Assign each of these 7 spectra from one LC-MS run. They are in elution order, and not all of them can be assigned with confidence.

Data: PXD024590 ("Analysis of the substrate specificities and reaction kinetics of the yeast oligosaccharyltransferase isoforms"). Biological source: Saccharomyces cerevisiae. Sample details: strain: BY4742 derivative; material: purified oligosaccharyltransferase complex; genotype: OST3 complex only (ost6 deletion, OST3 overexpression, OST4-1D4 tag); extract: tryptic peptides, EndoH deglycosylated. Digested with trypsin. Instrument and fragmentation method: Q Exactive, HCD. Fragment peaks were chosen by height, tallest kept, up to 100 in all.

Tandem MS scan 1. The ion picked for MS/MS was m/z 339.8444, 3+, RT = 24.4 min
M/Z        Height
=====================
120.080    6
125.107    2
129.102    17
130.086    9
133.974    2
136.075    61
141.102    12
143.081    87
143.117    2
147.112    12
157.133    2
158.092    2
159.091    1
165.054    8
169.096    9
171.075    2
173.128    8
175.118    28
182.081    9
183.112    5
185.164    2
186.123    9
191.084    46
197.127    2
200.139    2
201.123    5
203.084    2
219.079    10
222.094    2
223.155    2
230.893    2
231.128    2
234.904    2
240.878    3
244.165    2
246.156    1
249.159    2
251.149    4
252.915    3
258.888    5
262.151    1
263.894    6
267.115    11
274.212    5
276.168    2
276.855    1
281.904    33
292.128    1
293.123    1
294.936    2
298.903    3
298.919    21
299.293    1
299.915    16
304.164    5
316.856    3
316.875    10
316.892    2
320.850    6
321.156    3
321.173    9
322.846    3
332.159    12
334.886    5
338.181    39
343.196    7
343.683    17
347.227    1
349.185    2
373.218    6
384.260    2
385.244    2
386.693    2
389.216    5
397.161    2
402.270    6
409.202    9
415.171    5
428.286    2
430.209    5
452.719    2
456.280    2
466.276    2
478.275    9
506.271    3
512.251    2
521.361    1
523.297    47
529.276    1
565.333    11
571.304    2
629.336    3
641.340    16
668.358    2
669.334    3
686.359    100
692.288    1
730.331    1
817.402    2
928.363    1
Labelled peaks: 175.118: y1+ | 338.181: y2+ | 523.297: y3+ | 262.151: y3++ | 686.359: y4+ | 343.683: y4++ | 817.402: y5+ | 409.202: y5++ | 452.719: y6++ | 201.123: b2+ | 332.159: b3+ | 158.092: y1-NH3+ | 321.156: y2-NH3+ | 506.271: y3-NH3+ | 669.334: y4-NH3+ | 183.112: b2-H2O+ | 173.128: a2+ | 304.164: a3+ | 191.084: internal-SM-CO | 219.079: internal-SM | 349.185: internal-YK[+57.0215] | 512.251: internal-YK[+57.0215]Y | 136.075: imm Y
Candidates:
1) LSMYK[+57.0215]YR	90%

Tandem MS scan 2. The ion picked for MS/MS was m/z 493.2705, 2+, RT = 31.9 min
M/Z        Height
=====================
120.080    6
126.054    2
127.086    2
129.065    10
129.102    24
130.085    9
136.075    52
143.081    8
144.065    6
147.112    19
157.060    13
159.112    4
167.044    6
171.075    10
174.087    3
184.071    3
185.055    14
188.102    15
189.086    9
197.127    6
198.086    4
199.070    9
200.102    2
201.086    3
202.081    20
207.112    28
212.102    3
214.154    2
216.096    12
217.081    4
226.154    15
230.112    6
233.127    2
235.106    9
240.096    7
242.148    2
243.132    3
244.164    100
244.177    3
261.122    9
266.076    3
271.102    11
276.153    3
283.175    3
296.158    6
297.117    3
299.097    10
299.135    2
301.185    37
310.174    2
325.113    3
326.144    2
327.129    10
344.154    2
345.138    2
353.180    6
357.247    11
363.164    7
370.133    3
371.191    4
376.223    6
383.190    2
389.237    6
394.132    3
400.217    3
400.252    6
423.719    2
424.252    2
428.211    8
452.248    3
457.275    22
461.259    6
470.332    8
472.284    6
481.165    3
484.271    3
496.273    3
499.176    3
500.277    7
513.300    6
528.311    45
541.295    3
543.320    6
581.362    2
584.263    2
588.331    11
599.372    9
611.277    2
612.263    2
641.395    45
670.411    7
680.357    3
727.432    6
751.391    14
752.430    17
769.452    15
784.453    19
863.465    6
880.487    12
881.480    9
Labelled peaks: 147.112: y1+ | 244.164: y2+ | 357.247: y3+ | 470.332: y4+ | 599.372: y5+ | 670.411: y6+ | 727.432: y7+ | 784.453: y8+ | 202.081: b2+ | 129.102: y1-H2O+ | 130.085: y1-NH3+ | 226.154: y2-H2O+ | 581.362: y5-H2O+ | 880.487: y9-H2O+ | 184.071: b2-H2O+ | 185.055: b2-NH3+ | 299.097: b4-NH3+ | 370.133: b5-NH3+ | 499.176: b6-NH3+ | 611.277: b7-H2O+ | 612.263: b7-NH3+ | 174.087: a2+ | 371.191: internal-GAEL
Candidates:
1) SNGGAELLPK	99%

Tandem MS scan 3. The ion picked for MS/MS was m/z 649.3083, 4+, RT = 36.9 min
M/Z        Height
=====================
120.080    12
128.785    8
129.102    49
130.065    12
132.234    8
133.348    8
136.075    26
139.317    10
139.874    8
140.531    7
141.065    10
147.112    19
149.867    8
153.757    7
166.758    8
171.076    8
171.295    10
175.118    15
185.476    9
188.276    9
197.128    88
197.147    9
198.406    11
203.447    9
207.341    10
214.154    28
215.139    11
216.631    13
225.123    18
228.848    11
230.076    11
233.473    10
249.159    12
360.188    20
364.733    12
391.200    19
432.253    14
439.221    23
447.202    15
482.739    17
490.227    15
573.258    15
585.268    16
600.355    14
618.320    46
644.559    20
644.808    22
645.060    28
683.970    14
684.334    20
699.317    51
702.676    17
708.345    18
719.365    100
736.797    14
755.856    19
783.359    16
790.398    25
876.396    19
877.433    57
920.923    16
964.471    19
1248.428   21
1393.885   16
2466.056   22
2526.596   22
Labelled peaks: 147.112: y1+ | 432.253: y3+ | 216.631: y3++ | 618.320: y5+ | 719.365: y6+ | 360.188: y6++ | 790.398: y7+ | 877.433: y8+ | 439.221: y8++ | 964.471: y9+ | 482.739: y9++ | 708.345: y19+++ | 573.258: b5+ | 129.102: y1-H2O+ | 225.123: b2-H2O+ | 215.139: a2+ | 644.808: prec-H2O++++ | 645.060: prec-NH3++++
Candidates:
1) Q[+0.9840]LDNTNEIRDSELTSSATADREK	40%
2) QLDN[+0.9840]TNEIRDSELTSSATADREK	25%
3) QLDNTN[+0.9840]EIRDSELTSSATADREK	20%

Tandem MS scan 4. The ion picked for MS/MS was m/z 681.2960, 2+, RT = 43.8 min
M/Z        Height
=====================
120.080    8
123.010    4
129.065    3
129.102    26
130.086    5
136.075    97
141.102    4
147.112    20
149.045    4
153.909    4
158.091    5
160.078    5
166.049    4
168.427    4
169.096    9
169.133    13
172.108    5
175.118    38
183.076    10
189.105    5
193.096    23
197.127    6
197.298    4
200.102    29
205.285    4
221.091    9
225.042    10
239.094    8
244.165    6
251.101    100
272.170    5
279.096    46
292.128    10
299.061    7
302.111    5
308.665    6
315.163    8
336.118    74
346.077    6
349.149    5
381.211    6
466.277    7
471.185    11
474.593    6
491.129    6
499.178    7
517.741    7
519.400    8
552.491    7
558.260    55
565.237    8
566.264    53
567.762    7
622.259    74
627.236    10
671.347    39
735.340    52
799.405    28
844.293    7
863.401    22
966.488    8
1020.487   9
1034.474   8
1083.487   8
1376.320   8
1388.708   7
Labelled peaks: 175.118: y1+ | 565.237: y5+ | 622.259: y6+ | 735.340: y7+ | 863.401: y8+ | 1083.487: y10+ | 279.096: b2+ | 336.118: b3+ | 499.178: b4+ | 627.236: b5+ | 158.091: y1-NH3+ | 558.260: y6-CH4SO+ | 671.347: y7-CH4SO+ | 799.405: y8-CH4SO+ | 251.101: a2+ | 471.185: a4+ | 193.096: internal-YG-CO | 221.091: internal-YG | 292.128: internal-YQ | 349.149: internal-GYQ | 136.075: imm Y
Candidates:
1) DYGYQIGGM[+15.9949]ADR	99%

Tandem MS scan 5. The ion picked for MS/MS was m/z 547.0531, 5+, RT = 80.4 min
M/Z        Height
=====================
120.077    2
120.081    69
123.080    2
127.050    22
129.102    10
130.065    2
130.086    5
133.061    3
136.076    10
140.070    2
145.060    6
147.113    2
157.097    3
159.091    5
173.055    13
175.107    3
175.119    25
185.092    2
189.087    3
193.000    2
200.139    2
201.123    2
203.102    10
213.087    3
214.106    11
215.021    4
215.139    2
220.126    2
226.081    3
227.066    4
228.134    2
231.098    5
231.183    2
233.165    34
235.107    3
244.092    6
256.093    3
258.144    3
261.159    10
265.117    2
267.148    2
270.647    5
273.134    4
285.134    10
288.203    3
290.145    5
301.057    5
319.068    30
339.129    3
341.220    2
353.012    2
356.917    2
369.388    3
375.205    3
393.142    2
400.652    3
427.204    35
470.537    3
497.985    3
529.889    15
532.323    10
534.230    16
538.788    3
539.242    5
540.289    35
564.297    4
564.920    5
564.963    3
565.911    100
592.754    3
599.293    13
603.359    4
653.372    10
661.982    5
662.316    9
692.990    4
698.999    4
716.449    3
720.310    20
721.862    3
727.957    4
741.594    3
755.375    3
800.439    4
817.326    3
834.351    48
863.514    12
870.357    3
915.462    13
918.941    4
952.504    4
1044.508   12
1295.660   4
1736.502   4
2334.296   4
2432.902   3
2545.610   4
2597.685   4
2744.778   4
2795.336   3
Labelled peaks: 175.119: y1+ | 290.145: y2+ | 427.204: y3+ | 214.106: y3++ | 540.289: y4+ | 270.647: y4++ | 653.372: y5+ | 800.439: y6+ | 915.462: y7+ | 1044.508: y8+ | 918.941: y14++ | 661.982: y15+++ | 173.055: b2+ | 834.351: b14-H2O++ | 145.060: a2+ | 120.081: imm F | 662.316: y15+++ iso1
Candidates:
1) GDQTTDQFEEHFHIEDFLIHDR with an M+2 precursor	98%

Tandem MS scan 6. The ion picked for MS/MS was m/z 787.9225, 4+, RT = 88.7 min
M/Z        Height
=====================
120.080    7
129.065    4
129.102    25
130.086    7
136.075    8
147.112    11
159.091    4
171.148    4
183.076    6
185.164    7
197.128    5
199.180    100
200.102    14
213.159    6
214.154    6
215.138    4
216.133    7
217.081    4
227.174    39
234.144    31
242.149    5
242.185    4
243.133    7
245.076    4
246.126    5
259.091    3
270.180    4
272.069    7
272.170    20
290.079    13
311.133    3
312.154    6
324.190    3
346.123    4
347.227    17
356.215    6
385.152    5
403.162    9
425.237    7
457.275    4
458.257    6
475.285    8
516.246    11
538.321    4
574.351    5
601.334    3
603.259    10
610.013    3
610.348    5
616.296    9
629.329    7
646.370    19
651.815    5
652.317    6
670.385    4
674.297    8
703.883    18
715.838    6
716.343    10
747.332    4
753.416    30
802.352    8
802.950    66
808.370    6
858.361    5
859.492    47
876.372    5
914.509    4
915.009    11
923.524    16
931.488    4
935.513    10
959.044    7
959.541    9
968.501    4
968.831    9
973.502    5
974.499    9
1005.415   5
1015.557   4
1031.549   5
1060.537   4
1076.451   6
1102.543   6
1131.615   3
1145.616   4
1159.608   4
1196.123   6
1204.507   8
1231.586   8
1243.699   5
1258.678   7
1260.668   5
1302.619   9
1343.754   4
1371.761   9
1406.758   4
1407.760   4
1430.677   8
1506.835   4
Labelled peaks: 147.112: y1+ | 234.144: y2+ | 347.227: y3+ | 475.285: y4+ | 574.351: y5+ | 935.513: y8+ | 646.370: y11++ | 1406.758: y12+ | 703.883: y12++ | 753.416: y13++ | 802.950: y14++ | 859.492: y15++ | 923.524: y16++ | 959.044: y17++ | 1196.123: y21++ | 931.488: y24+++ | 974.499: y25+++ | 227.174: b2+ | 356.215: b3+ | 516.246: b4+ | 629.329: b5+ | 973.502: b8+ | 1102.543: b9+ | 1231.586: b10+ | 616.296: b10++ | 1302.619: b11+ | 651.815: b11++ | 1430.677: b12+ | 715.838: b12++ | 129.102: y1-H2O+ | 130.086: y1-NH3+ | 216.133: y2-H2O+ | 457.275: y4-H2O+ | 458.257: y4-NH3+ | 914.509: y16-H2O++ | 915.009: y16-NH3++ | 199.180: a2+ | 601.334: a5+ | 185.164: internal-IV-CO | 200.102: internal-AQ | 213.159: internal-IV | 214.154: internal-QI-CO | 215.138: internal-IE-CO | 217.081: internal-TD | 242.149: internal-QI | 242.185: internal-IK | 243.133: internal-IE | 245.076: internal-DE | 259.091: internal-EE | 272.069: internal-EC[+57.0215]-H2O | 290.079: internal-EC[+57.0215] | 346.123: internal-TDE | 385.152: internal-IEC[+57.0215]-H2O | 403.162: internal-IEC[+57.0215] | 136.075: imm Y | 652.317: b11++ iso1 | 716.343: b12++ iso1 | 959.541: y17++ iso1 | 1407.760: y12+ iso1
Candidates:
1) LIEC[+57.0215]IKTDEEAQIVVDSLRPYTVQLSK with an M+1 precursor	99%

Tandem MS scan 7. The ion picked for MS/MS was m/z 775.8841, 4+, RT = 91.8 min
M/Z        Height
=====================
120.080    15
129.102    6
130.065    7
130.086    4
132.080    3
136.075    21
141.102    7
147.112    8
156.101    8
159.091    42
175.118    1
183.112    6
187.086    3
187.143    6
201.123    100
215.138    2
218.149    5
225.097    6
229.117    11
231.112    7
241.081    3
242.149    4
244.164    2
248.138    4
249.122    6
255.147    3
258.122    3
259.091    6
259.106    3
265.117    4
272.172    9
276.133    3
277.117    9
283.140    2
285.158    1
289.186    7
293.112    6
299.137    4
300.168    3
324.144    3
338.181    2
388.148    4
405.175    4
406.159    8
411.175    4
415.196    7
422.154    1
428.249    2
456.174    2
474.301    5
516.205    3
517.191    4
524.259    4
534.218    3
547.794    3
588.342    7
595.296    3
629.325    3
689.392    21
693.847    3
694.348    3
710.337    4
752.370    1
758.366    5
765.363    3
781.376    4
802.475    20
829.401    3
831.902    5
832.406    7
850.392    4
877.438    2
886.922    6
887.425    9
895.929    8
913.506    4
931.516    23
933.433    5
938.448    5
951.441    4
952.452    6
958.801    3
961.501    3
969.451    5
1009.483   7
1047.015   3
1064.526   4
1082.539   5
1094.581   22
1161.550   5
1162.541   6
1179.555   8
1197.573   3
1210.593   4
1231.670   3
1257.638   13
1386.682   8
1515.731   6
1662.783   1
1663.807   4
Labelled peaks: 147.112: y1+ | 218.149: y2+ | 289.186: y3+ | 474.301: y4+ | 588.342: y5+ | 689.392: y6+ | 802.475: y7+ | 931.516: y8+ | 1094.581: y9+ | 547.794: y9++ | 1257.638: y10+ | 629.325: y10++ | 1386.682: y11+ | 693.847: y11++ | 1515.731: y12+ | 758.366: y12++ | 1662.783: y13+ | 831.902: y13++ | 895.929: y14++ | 829.401: y20+++ | 229.117: b2+ | 415.196: b3+ | 752.370: b6+ | 938.448: b7+ | 1009.483: b8+ | 1197.573: b10+ | 129.102: y1-H2O+ | 130.086: y1-NH3+ | 913.506: y8-H2O+ | 886.922: y14-H2O++ | 887.425: y14-NH3++ | 1179.555: b10-H2O+ | 201.123: a2+ | 187.143: internal-TI-CO | 215.138: internal-TI | 225.097: internal-SH | 241.081: internal-EE-H2O | 242.149: internal-IQ | 248.138: internal-QF-CO | 249.122: internal-FE-CO | 258.122: internal-WA | 259.091: internal-EE | 259.106: internal-FE-H2O | 265.117: internal-EY-CO | 272.172: internal-IW-CO | 276.133: internal-QF | 277.117: internal-FE | 293.112: internal-EY | 300.168: internal-IW | 324.144: internal-HW | 338.181: internal-LSH | 388.148: internal-FEE-H2O | 405.175: internal-QFE | 406.159: internal-FEE | 411.175: internal-SHW | 422.154: internal-EEY | 456.174: internal-EYY | 524.259: internal-WLSH | 534.218: internal-QFEE | 120.080: imm F | 136.075: imm Y | 159.091: imm W | 694.348: y11++ iso1 | 832.406: y13++ iso1
Candidates:
1) DIWLSHWASTIQFEEYYELTNK[+57.0215]AAK	90%